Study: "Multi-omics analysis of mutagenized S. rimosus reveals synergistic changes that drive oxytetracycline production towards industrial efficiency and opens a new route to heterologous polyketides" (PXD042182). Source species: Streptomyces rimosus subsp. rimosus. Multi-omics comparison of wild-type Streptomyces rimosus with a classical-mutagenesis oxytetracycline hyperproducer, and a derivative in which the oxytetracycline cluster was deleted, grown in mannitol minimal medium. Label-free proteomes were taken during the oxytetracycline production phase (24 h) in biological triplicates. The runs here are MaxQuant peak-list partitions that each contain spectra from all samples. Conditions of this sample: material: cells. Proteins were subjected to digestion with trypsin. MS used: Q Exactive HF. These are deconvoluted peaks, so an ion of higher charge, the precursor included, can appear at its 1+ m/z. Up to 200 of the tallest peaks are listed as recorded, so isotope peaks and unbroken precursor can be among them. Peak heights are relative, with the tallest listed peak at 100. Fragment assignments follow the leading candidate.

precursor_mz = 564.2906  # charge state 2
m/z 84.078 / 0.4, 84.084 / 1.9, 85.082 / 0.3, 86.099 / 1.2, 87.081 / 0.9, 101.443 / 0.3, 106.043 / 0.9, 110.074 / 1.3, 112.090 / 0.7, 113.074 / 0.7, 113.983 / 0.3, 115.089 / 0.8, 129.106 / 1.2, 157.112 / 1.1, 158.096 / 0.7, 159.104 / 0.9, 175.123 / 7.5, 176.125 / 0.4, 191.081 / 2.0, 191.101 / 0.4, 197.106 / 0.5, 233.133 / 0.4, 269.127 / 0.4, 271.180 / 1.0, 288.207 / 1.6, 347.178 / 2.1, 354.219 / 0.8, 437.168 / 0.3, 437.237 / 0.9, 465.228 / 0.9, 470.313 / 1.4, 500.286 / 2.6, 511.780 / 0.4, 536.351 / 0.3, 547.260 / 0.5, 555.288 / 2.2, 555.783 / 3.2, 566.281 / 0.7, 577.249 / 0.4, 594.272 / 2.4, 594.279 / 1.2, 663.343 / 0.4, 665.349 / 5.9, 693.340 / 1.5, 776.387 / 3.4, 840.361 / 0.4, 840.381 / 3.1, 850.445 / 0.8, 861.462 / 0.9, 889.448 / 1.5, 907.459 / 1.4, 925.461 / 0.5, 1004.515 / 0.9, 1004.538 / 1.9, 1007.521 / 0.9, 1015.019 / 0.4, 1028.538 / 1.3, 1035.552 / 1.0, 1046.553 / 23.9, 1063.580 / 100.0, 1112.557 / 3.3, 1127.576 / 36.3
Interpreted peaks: 288.207 (y(2) +IR); 663.343 (y(5) +EVM[Oxidation]); 465.228 (b(4)); 594.272 (b(5) +E); 693.340 (b(6) +V); 347.178 (b(6)^2); 840.381 (b(7) +M[Oxidation]); 158.096 (y(1)-NH3); 271.180 (y(2)-NH3); 470.313 (y(4)-CH4SO); 197.106 (b(2)-NH3); 577.249 (b(5)-NH3); 776.387 (b(7)-CH4SO); 437.237 (a(4)); 566.281 (a(5)); 665.349 (a(6)); 555.288 (parent-H2O^2); 555.783 (parent-NH3^2); 1127.576 (parent); 86.099 (imm. L/I); 110.074 (imm. H)
Plausible peptides:
1) RGNHEVM[Oxidation]IR: 90%
Theoretical neutral mass: 1126.5666 Da
Precursor error: +0.1 ppm
Explained intensity: 30%
Precursor neutral mass: 1126.567 Da
Order not shown by the fragments: R1-H4, I8-R9